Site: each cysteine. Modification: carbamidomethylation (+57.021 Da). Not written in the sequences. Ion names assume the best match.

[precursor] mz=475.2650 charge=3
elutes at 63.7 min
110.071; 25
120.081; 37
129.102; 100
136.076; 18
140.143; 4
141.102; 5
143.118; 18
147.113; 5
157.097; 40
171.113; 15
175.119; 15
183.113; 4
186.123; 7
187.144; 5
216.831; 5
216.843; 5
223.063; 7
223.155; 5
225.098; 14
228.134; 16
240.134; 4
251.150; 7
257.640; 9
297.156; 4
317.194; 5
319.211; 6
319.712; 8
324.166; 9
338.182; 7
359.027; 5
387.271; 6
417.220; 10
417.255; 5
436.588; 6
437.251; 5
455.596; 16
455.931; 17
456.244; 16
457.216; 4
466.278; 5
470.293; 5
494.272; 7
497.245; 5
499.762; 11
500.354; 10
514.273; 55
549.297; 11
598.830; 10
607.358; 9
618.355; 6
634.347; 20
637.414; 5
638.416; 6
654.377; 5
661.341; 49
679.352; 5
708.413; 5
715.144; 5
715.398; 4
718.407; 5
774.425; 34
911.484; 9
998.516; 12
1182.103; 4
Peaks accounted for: 129.102 = a2, 514.273 = y5, 661.341 = y6, 157.097 = b2, 120.081 = immonium F, 774.425 = y7, 110.071 = immonium H, 634.347 = y12++, 143.118 = int. VA-CO, 228.134 = b3, 456.244 = y8++, 171.113 = int. VA, 175.119 = y1, 225.098 = int. SH, 998.516 = y9, 499.762 = y9++, 549.297 = y10++, 417.220 = y4, 598.830 = y11++, 324.166 = int. VSH, 911.484 = y8, 257.640 = y5++, 338.182 = int. SHI, 251.150 = int. HI, 437.251 = int. VSHI, 223.155 = int. HI-CO, 497.245 = y5-NH3
Peptide: GVAVVSHIFPGGQR
P(correct): 99%
Modified residues: none | Formula: C64H102N20O17 | Theoretical neutral mass: 1422.7732 Da | Precursor mass error: -0.0 ppm | Explained intensity: 70% | Cleavages seen: 10 of 13 | Order not fixed by the main ion series: G1-V2, G11-Q13

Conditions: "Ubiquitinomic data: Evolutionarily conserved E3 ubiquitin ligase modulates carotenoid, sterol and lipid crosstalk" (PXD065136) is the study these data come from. The origin of the sample is Phaffia rhodozyma. Sample conditions: strain: CBS 6938; genotype: wild type; material: cells; time: 12 h culture; extract: K-ε-GG ubiquitin remnant peptide enrichment. The protease here was trypsin. Fragmentation: HCD; instrument: Q Exactive HF-X.